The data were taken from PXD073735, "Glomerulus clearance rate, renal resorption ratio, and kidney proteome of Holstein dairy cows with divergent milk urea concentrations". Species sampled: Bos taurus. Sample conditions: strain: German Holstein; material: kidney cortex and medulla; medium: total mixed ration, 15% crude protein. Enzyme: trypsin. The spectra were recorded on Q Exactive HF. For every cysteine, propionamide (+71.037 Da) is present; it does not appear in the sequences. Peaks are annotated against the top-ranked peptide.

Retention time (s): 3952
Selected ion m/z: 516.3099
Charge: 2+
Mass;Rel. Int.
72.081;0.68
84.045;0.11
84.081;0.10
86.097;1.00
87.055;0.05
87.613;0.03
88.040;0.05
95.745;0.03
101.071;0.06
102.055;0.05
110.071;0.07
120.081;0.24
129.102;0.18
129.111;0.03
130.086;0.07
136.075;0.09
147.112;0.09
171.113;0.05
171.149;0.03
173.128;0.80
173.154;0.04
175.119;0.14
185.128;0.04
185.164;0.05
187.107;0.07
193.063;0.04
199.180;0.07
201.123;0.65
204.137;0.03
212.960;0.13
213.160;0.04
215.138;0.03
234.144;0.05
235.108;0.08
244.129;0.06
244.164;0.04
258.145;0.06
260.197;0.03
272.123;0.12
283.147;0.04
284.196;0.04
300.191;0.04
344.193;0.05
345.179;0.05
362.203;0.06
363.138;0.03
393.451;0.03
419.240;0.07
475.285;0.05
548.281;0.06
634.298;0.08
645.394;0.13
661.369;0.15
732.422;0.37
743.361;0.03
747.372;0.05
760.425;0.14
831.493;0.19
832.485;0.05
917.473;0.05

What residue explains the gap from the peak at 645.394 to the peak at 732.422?
A residue mass of 87.032, that of serine (S), matches the observed gap of 87.028.

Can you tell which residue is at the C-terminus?
Lysine, symbol K.

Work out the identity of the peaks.
- y1 +K, 147.112
- y2 +S, 234.144
- y3 +Q, 362.203
- y4 +L, 475.285
- y6 +GL, 645.394
- y7 +S, 732.422
- y8 +V, 831.493
- b2 +SL, 201.123
- b3 +V, 300.191
- y1-H2O, 129.102
- y1-NH3, 130.086
- y3-H2O, 344.193
- y3-NH3, 345.179
- a2, 173.128
- GL internal, 171.113
- LV-CO internal, 185.164
- VS internal, 187.107
- LV internal, 213.160
- VSG internal, 244.129
- SGL internal, 258.145
- GLL internal, 284.196
- V immonium, 72.081
- Q-NH3 immonium, 84.045
- K-NH3 immonium, 84.081
- L/I immonium, 86.097
- Q immonium, 101.071

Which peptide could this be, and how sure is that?
SLVSGLLQSK (0.99)

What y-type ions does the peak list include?
y1, y2, y3, y4, y6, y7 and y8.

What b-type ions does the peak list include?
b2 and b3.

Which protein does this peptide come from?
Nuclear pore complex protein Nup98-Nup96 (NUP98, E1BCV4), residues 1025 to 1034.